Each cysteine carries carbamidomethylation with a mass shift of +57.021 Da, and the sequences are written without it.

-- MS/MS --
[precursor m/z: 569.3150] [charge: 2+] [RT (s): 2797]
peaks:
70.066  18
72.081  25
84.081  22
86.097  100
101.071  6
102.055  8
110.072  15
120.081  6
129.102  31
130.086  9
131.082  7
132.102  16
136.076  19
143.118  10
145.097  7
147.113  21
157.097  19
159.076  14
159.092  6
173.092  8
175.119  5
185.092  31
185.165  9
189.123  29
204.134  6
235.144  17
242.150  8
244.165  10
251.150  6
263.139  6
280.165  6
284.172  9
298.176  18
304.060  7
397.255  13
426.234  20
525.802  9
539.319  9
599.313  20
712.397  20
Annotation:
147.11 y1
284.17 y2
397.26 y3
599.31 y5
712.40 y6
525.80 y9^2
185.09 b2
298.18 b3
426.23 b4
539.32 b5
129.10 y1-H2O
130.09 y1-NH3
280.17 b3-H2O
157.10 a2
242.15 internal LQ
251.15 internal LH
70.07 imm P
84.08 imm K-NH3
86.10 imm L/I
101.07 imm Q
110.07 imm H
Hits: {"SPLQISDLHK": "near certain"}
Calculated mass: 1136.6190 Da; Mass error: -3.1 ppm; Share of listed intensity explained: 66%; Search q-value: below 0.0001; From protein: Fimbrin (CNAG_04738, J9VVR1); Residues: 318-327

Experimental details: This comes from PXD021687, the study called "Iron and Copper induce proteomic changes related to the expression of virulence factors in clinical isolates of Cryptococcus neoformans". Species of origin: Cryptococcus neoformans VNI. Cleaved with trypsin. Mass spectrometer: Q Exactive HF.